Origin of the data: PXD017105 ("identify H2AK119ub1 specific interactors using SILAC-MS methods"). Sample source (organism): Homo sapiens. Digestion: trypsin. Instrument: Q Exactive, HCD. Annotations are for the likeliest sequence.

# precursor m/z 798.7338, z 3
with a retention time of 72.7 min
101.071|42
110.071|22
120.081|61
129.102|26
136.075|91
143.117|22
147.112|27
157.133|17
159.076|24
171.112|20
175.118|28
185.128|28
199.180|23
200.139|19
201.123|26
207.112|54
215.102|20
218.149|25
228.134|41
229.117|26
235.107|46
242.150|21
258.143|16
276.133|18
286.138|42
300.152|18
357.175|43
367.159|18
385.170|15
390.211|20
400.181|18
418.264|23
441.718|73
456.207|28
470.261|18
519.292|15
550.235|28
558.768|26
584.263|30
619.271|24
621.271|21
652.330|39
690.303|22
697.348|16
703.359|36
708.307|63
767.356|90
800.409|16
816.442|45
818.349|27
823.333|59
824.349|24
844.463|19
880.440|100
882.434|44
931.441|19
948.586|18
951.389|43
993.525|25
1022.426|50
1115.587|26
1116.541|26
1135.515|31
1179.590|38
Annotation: {"y1": 147.112, "y2": 218.149, "y4": 418.264, "y6": 652.330, "y7": 767.356, "y8": 880.440, "y9": 993.525, "y11": 1179.590, "b2": 235.107, "b5": 619.271, "b6": 690.303, "b8": 931.441, "y1-18": 129.102, "y2-18": 200.139, "y2-17": 201.123, "y7-64": 703.359, "y8-64": 816.442, "y11-64": 1115.587, "a2": 207.112, "AVD internal": 286.138, "DAL internal": 300.152, "AVDA internal": 357.175, "PTE[Carbamidomethyl]-18 internal": 367.159, "PTE[Carbamidomethyl] internal": 385.170, "NAVD internal": 400.181, "APTE[Carbamidomethyl] internal": 456.207, "PTE[Carbamidomethyl]AQ internal": 584.263, "PTE[Carbamidomethyl]AQL internal": 697.348, "immonium Q": 101.071, "immonium Y": 136.075}
Peptide candidates:
- YAPTE[Carbamidomethyl]AQLNAVDALIDSM[Oxidation]SLAK (confidence 0.65)
- something else (confidence 0.35)
Observed mass: 2393.180 Da